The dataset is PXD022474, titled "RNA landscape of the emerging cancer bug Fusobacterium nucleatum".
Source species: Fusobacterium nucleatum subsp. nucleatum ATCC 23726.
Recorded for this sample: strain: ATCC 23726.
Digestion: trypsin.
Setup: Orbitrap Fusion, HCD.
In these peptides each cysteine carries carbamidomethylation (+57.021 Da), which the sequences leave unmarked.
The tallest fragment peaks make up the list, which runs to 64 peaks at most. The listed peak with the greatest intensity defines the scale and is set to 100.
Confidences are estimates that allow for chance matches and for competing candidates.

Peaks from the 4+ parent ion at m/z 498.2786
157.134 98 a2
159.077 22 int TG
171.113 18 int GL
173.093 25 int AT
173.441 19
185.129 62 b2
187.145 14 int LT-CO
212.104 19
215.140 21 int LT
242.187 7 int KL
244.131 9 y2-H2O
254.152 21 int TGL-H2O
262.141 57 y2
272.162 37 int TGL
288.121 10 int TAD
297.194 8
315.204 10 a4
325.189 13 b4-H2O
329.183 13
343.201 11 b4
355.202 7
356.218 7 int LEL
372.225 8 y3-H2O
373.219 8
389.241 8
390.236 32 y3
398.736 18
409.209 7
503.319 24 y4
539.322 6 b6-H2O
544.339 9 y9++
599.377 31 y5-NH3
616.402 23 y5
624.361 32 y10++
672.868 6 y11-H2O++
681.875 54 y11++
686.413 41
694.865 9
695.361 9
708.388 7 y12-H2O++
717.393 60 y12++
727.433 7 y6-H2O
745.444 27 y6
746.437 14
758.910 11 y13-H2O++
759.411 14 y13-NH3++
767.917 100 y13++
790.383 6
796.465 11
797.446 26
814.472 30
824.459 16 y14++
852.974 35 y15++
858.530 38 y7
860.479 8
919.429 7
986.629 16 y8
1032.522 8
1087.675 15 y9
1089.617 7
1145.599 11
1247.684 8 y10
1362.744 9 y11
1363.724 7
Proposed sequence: IATGLTADCTKLELLKDK (high, 99%)
Chemical formula: C86H152N22O29S
Bonds covered: 15 of 17
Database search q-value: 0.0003
Species: Fusobacterium nucleatum
Precursor neutral mass: 1989.085 Da